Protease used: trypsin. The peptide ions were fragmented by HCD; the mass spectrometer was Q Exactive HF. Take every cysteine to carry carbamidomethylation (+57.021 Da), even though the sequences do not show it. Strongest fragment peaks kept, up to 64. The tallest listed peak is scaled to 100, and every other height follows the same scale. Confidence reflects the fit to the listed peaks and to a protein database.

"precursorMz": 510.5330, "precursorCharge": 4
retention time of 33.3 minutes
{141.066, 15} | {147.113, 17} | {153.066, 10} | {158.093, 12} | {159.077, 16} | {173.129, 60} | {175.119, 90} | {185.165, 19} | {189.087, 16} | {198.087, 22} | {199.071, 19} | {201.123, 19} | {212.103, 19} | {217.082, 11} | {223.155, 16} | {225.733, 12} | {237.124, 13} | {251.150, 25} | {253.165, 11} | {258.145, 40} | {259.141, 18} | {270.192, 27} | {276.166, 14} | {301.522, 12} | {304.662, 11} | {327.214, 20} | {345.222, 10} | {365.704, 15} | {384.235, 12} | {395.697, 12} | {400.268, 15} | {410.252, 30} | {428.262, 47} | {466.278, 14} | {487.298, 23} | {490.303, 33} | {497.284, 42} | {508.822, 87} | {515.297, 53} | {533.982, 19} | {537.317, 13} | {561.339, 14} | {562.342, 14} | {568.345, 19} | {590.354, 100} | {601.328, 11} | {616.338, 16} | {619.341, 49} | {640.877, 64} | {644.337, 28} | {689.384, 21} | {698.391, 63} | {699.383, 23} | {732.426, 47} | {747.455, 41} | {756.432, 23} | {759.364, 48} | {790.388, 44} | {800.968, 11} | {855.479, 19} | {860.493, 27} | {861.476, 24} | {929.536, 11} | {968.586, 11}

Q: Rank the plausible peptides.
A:
1. RIGTSEDTYIRPLAYKR - very strong, 99%

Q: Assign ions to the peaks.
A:
590.354: y9++
175.119: y1
508.822: y8++
640.877: y10++
698.391: y11++
515.297: b5
759.364: b7
428.262: b4
497.284: b5-H2O
747.455: y6
410.252: b4-H2O
644.337: b6
270.192: b2
487.298: a5
689.384: y11-H2O++
327.214: b3
199.071: internal SE-H2O
616.338: a6
189.087: internal TS
159.077: internal GT
141.066: internal GT-H2O
400.268: a4
466.278: y3
537.317: y4
158.093: y1-NH3
253.165: b2-NH3
217.082: internal SE